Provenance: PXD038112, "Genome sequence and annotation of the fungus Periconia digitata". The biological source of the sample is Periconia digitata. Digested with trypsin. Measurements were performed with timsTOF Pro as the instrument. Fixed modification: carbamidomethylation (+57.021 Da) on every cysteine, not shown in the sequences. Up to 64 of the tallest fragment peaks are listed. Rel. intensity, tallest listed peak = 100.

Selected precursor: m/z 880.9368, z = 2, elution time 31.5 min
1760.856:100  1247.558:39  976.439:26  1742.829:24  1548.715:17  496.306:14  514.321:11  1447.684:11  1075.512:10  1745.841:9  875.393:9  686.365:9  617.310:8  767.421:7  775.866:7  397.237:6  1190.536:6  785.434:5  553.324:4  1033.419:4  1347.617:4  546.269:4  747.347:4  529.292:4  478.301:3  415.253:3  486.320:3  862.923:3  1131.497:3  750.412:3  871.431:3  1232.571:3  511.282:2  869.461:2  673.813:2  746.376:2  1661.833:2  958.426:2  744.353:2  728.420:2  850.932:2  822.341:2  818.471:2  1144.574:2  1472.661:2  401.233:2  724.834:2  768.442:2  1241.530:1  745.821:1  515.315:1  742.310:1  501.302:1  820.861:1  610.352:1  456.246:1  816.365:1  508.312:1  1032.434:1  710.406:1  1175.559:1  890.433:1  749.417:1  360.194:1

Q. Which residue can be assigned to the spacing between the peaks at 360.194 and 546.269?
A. Here the gap is 186.075, a match for tryptophan (W) with its residue mass of 186.079.

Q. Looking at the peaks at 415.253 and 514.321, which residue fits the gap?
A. The residue matching the gap of 99.068 is valine (V), residue mass 99.068.

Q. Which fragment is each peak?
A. 360.194 (y3 +NAR), 546.269 (y4 +W), 617.310 (y5 +A), 875.393 (y7 +EE), 976.439 (y8 +T), 1075.512 (y9 +V), 1190.536 (y10 +D), 1247.558 (y11 +G), 673.813 (y12^2 +V), 1447.684 (y13 +T), 1548.715 (y14 +T), 415.253 (b4), 514.321 (b5 +V), 686.365 (b7 +GD), 785.434 (b8 +V), 1144.574 (b11 +TEE), 958.426 (y8-H2O), 397.237 (b4-H2O), 496.306 (b5-H2O), 553.324 (b6-H2O), 767.421 (b8-H2O), 1760.856 (precursor)

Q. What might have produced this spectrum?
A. VLTTVGDVTEEAWNAR (confidence 0.99)